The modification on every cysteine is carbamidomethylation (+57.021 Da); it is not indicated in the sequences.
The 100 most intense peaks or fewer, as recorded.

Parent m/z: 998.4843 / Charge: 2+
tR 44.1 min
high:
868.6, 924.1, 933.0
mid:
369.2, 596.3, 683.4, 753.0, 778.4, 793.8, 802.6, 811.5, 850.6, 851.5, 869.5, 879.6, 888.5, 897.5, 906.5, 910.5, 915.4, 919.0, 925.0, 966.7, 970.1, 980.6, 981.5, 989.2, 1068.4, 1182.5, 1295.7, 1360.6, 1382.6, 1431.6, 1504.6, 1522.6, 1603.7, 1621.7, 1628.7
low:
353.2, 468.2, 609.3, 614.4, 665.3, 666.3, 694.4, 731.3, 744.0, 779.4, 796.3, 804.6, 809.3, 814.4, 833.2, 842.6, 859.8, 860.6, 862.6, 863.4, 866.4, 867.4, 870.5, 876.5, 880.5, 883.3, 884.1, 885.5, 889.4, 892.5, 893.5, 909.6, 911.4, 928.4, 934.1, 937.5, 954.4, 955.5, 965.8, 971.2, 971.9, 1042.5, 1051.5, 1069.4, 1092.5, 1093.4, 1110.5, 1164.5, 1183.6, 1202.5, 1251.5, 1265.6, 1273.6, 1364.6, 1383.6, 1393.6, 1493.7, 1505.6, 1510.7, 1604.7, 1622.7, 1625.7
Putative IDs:
  EQLDQSLNSLHQEVDGAL: 99%
Mass error: -0.2 ppm; Matched intensity: 48%; Backbone bonds with an ion: 13 of 17; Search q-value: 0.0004; Specificity: one end was not made by the enzyme; Stretches of unproven order: E1-L3, L10-H11, D15-G16
Ion assignments: 353.2 b3-H2O, 468.2 b4-H2O, 596.3 b5-H2O, 614.4 b5, 731.3 y7, 796.3 b7-H2O, 811.5 b14(2+), 814.4 b7, 868.6 y8 or b15(2+), 897.5 b16(2+), 910.5 b8-H2O, 924.1 b17-H2O(2+), 928.4 b8, 933.0 b17(2+), 981.5 y9, 1051.5 y10-NH3, 1068.4 y10, 1069.4 y10 M+1, 1110.5 b10-H2O, 1164.5 y11-H2O, 1182.5 y11, 1183.6 y11 M+1, 1265.6 b11, 1295.7 y12, 1364.6 y13-H2O, 1382.6 y13, 1383.6 y13 M+1, 1393.6 b12, 1493.7 y14-NH3, 1504.6 b13-H2O, 1510.7 y14, 1522.6 b13, 1603.7 b14-H2O, 1621.7 b14, 1622.7 b14 M+1, 1625.7 y15

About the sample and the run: Synthetic tryptic peptide pools, 1 h LC gradient, Orbitrap Fusion Lumos, DDA with HCD, ion trap CID, ETD fragmentation methods. Sample details: run type: standard; material: synthetic tryptic peptide pool. The fragments were produced by CID. Fragments were measured at unit resolution, so match them within 0.5 m/z. The peptides are synthetic standards.